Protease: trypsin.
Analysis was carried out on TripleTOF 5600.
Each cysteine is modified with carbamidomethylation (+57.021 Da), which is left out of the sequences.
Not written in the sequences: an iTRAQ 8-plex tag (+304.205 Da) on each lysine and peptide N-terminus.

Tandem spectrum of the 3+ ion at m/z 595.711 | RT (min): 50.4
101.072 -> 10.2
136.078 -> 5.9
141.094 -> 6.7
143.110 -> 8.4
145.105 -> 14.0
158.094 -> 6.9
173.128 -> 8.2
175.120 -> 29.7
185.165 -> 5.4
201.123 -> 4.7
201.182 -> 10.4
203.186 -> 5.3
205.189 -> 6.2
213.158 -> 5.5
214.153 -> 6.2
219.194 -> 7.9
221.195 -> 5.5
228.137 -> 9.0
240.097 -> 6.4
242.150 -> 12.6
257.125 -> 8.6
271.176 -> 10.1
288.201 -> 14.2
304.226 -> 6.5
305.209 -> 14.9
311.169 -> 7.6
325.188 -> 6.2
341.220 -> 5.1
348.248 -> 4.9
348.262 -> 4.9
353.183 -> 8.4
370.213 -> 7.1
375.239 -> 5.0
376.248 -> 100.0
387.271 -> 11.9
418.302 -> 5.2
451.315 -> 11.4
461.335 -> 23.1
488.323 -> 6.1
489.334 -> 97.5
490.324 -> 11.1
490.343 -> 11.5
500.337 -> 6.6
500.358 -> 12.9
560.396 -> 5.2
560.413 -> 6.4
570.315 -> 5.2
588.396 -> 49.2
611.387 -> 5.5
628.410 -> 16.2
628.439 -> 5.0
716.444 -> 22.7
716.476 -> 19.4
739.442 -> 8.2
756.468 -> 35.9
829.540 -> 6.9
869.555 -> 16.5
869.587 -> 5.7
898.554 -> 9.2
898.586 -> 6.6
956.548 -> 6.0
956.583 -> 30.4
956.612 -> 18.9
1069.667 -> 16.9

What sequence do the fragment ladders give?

Precursor m/z 595.711, charge 3+, neutral mass 1784.111 Da.

Reading the y ions from the C-terminus, with water plus a proton (19.018) as the start:
y1 175.120: +156.102 = R
y2 288.201: +113.081 = L/I
y3 387.271: +99.070 = V
y4 500.358: +113.087 = L/I
y5 628.410: +128.052 = Q
y6 756.468: +128.058 = Q
y7 869.555: +113.087 = L/I
y8 956.583: +87.028 = S
y9 1069.667: +113.084 = L/I
Remaining mass between the last y ion and MH+: 715.45 = a gap, left open

b series, reading in from the N-terminus, initial value a proton (1.007):
b1 376.248: +375.241 = A with the terminal +304.21
b2 489.334: +113.086 = L/I
b3 588.396: +99.062 = V
b5 829.540: +241.144 = a gap that could be L/I + Q

Across the two ladders, b 588.396 to the complement of y 1069.667: 128.06 = Q

The matching sequence is ALVQLSLQQLVLR, which has a calculated mass of 1784.119 Da. The steps do not tell L from I, so the letters chosen there are not shown by the ladders.

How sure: 99%
Fragment assignments: y1 = 175.120; y2 = 288.201; y3 = 387.271; y4 = 500.358; y5 = 628.410; y6 = 756.468; y7 = 869.555; y8 = 956.583; y9 = 1069.667; b1 = 376.248; b2 = 489.334; b3 = 588.396; b5 = 829.540; y1-NH3 = 158.094; y2-NH3 = 271.176; y5-NH3 = 611.387; y6-NH3 = 739.442; b6-H2O = 898.554; a1 = 348.248; a2 = 461.335; a3 = 560.396; int(LS-CO) = 173.128; int(LV-CO) = 185.165; int(LS) = 201.123; int(LV) = 213.158; int(QL-CO) = 214.153; int(QL) = 242.150; int(QQ) = 257.125; tag ion = 305.209